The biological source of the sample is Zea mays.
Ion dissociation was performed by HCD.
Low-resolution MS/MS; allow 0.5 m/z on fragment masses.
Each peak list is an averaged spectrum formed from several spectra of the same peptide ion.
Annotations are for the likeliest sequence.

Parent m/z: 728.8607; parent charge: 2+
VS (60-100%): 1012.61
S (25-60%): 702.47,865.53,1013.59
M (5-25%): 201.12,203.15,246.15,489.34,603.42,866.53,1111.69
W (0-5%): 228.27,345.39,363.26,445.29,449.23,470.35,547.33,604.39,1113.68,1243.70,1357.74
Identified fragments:
228.27: y2-H2O
246.15: y2
445.29: b4
470.35: y4-H2O
547.33: y9-H2O++
603.42: y5
604.39: y5 isotope
702.47: y6
865.53: y7
866.53: y7 isotope
1012.61: y8
1013.59: y8 isotope
1111.69: y9
1357.74: y11
Proposed sequence: VDMVFYVDEIAR (prob. 99%)
Formula: C66H101N15O20S | Explained intensity: 89% | Cleavages seen: 7 of 11